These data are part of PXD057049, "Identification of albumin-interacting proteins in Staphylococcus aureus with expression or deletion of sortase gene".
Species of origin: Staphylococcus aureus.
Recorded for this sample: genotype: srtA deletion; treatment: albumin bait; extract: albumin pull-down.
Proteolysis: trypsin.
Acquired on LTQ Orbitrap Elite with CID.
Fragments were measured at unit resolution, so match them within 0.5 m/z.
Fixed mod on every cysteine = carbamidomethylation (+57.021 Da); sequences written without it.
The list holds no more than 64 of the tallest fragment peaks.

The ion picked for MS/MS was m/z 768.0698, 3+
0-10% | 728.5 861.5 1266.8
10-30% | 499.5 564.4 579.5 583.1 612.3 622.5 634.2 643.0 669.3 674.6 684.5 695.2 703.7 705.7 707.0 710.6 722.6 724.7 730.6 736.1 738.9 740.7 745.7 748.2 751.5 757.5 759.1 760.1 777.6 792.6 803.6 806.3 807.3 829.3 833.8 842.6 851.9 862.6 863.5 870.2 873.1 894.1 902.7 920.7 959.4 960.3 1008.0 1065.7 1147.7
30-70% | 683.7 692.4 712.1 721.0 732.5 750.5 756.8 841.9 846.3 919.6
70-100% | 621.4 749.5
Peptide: SNAIILSNNKQTVGIGAGQM(ox)NR [0.99]
PTMs: oxidation on M20
Chemical formula: C94H164N32O33S
Calculated monoisotopic mass: 2301.1859 Da
Backbone bonds with an ion: 12 of 21
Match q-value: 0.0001
Organism: Staphylococcus aureus
Assigned peaks: b5+ at 499.5, y4+ at 564.4, y5+ at 621.4, y5+ 13C at 622.5, b12++ at 643.0, b13-H2O++ at 683.7, y6+ at 692.4, b14-H2O++ at 712.1, b14++ at 721.0, y14++ at 745.7, y7+ at 749.5, y7+ 13C at 750.5, b15++ at 777.6, b16++ at 806.3, b17++ at 841.9, y16++ at 846.3, y8+ at 862.6, b18++ at 870.2, y17++ at 902.7, y9+ at 919.6, y9+ 13C at 920.7, y18++ at 959.4, b20++ at 1008.0